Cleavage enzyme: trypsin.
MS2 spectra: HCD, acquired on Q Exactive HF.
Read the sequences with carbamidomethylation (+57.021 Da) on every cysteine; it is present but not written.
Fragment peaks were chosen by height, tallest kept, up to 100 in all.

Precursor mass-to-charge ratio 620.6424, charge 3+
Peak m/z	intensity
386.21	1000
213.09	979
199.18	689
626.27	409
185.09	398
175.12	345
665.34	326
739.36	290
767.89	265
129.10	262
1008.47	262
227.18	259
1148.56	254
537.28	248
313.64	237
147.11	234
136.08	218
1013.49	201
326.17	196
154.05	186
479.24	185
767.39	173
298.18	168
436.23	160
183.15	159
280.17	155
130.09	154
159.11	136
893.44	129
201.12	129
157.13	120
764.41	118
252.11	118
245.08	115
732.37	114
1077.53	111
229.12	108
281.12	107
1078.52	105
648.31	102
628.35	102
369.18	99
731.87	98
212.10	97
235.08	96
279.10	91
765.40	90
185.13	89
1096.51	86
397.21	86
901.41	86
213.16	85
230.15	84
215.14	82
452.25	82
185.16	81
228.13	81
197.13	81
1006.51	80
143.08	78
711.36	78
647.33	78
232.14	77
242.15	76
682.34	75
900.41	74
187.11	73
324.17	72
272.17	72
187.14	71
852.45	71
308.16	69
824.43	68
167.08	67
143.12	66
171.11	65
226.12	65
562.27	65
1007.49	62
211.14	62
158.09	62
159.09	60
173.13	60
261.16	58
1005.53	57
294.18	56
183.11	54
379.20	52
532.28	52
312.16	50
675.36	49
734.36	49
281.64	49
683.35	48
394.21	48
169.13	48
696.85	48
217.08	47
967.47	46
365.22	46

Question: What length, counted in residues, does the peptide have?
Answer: 17 residues long.

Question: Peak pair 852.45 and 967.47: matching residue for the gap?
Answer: The difference is 115.02, which corresponds to aspartate (D), residue mass 115.03.

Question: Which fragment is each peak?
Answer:
| m/z | ion |
|---|---|
| 626.27 | b_6 |
| 175.12 | y_1 |
| 665.34 | y_6 |
| 739.36 | b_7 |
| 767.89 | y_14-17^2 |
| 1008.47 | y_9 |
| 537.28 | y_5 |
| 313.64 | b_6^2 |
| 479.24 | b_5 |
| 767.39 | y_14-18^2 |
| 436.23 | y_4 |
| 893.44 | y_8 |
| 764.41 | y_7 |
| 252.11 | b_2 |
| 648.31 | y_6-17 |
| 1096.51 | b_10 |
| 228.13 | GGL internal |
| 711.36 | a_7 |
| 647.33 | y_6-18 |
| 232.14 | y_2 |
| 682.34 | y_12-18^2 |
| 324.17 | y_6-18^2 |
| 852.45 | b_8 |
| 562.27 | b_6-64 |
| 158.09 | y_1-17 |
| 379.20 | y_3 |
| 675.36 | b_7-64 |
| 967.47 | b_9 |

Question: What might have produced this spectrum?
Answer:
1. NHGGLM(+15.99)IIDEVQTGFGR - 99%

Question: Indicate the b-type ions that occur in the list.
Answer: b2, b5, b6, b7, b8, b9 and b10.

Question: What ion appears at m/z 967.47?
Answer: Peak at m/z 967.47, assigned b_9: the first 9 residues (NHGGLMIID), charge 1+.